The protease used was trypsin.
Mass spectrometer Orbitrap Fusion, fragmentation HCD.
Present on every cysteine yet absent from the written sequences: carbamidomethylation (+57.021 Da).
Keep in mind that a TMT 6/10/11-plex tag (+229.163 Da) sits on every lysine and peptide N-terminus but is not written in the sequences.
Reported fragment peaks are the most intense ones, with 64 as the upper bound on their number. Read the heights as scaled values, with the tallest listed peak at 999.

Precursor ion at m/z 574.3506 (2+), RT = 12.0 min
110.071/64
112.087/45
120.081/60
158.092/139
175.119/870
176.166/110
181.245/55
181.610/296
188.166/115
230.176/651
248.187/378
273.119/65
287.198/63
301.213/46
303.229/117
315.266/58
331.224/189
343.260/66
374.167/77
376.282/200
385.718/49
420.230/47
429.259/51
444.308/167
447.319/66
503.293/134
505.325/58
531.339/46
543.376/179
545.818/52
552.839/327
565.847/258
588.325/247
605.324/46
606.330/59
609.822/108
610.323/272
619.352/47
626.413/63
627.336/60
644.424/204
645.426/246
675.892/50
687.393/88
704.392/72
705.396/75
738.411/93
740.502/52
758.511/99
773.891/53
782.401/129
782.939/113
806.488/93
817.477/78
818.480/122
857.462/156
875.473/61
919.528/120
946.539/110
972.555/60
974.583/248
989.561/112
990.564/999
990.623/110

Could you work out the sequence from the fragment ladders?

Precursor: m/z 574.3506; charge: 2+; neutral mass: 1146.687 Da.

Reading from the C-terminal end, the y series starts at water plus a proton (19.018):
y1 175.119: +156.101 = R
y ion 605.324: +430.205 = a stretch of undetermined residues
y ion 704.392: +99.068 = V
y ion 817.477: +113.085 = L/I
Intact peptide (MH+) less the final y ion: 330.22 = T with the terminal +229.16

Series: b; read from: N-terminus; start: a proton (1.007):
b1 331.224: +330.217 = T with the terminal +229.16
b2 444.308: +113.084 = L/I
b3 543.376: +99.068 = V
b4 644.424: +101.048 = T

From b 644.424, y 175.119 and the neutral mass: 329.16 = a stretch of undetermined residues

That gives TLVT[329.16]R; these steps do not settle the rest. Read L as L or I.

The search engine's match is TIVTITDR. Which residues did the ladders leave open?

Gap 329.16 -> ITD (329.159)
Peptide mass: 1146.681 Da (calculated).

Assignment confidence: 98%
Fragment annotation:
175.119 y1
644.424 b4
331.224 b1
543.376 b3
444.308 b2
158.092 y1-NH3
303.229 a1
817.477 y7
374.167 y3-NH3
704.392 y6
273.119 y2-NH3
626.413 b4-H2O
605.324 y5
112.087 imm R-NH3